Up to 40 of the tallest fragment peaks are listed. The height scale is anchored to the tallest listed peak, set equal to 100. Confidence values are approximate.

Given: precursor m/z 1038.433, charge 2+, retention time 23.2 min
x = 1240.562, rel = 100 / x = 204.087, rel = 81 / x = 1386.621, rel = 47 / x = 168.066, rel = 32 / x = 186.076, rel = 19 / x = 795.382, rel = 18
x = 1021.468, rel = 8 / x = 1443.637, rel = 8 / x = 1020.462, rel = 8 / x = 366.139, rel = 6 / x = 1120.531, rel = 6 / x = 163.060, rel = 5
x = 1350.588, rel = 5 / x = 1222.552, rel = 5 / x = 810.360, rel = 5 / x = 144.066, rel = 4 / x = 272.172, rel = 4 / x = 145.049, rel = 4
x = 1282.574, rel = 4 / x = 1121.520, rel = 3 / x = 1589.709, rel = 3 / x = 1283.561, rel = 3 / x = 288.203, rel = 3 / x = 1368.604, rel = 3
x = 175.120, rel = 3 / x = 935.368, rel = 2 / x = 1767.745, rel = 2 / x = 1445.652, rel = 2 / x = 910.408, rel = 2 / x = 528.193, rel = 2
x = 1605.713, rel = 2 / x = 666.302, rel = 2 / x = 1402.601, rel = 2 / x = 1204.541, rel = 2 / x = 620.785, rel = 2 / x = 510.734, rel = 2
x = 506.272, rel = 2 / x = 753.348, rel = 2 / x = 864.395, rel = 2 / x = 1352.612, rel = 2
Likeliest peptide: IN[Glycan:HexNAc2Hex3Fuc1]GSC[Carbamidomethyl]SFPR
Conf.: good
Elemental formula: C83H134N16O43S; Monoisotopic mass: 2074.8511 Da; Intensity explained: 78%; Backbone bonds with an ion: 6 of 8; Precursor neutral mass: 2074.851 Da
Identified fragments: HexNAc fragment oxonium 144.066; HexNAc-2H2O oxonium 168.066; y1 175.120; HexNAc-H2O oxonium 186.076; HexNAc oxonium 204.087; y2 272.172; HexHexNAc oxonium 366.139; y4 506.272; Hex2HexNAc oxonium 528.193; Y1²⁺ 620.785; y5 666.302; y6 753.348; y7 810.360; Y1 1240.562; Y1+Fuc 1386.621; Y2 1443.637; Y2+Fuc 1589.709; Y3 1605.713; Y4 1767.745

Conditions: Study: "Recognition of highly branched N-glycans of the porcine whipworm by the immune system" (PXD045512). The sample material stems from Trichuris suis. Peptides were generated by digestion with trypsin. Measurements were performed with Q Exactive as the instrument.